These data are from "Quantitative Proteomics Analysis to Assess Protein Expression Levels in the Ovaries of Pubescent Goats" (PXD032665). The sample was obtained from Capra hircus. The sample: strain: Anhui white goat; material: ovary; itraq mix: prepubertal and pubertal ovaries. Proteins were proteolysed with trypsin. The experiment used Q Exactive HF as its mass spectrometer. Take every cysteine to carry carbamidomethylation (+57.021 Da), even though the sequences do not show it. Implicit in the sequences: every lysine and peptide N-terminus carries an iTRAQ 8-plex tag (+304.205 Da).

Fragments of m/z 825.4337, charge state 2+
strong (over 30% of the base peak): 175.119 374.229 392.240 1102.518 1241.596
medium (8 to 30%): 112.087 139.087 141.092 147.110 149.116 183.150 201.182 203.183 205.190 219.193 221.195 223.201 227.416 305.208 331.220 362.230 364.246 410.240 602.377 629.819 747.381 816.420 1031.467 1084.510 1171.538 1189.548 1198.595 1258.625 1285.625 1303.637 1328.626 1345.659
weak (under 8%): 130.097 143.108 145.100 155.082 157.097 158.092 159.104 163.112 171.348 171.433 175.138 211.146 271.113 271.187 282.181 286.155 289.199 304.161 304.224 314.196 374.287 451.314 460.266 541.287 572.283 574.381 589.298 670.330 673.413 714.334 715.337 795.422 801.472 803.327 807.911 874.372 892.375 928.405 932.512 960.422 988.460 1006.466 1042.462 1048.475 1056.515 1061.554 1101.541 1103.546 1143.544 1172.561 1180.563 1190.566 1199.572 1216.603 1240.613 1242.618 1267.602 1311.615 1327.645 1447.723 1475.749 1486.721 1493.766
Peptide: SPLAQMEEERR [0.99]
Calculated monoisotopic mass: 1648.8510 Da | Precursor neutral mass: 1648.853 Da | Stretches of unproven order: P2-L3
Peak labels:
175.119	y1
331.220	y2
460.266	y3
589.298	y4
1048.475	y8
1258.625	y10
629.819	y10++
392.240	b1
602.377	b3
673.413	b4
801.472	b5
932.512	b6
1061.554	b7
1475.749	b10
158.092	y1-NH3
314.196	y2-NH3
572.283	y4-NH3
960.422	y7-NH3
1031.467	y8-NH3
1143.544	y9-H2O
1240.613	y10-H2O
1241.596	y10-NH3
364.246	a1
574.381	a3
816.420	p-H2O++
282.181	int(PLA)
410.240	int(PLAQ)
112.087	immonium R-NH3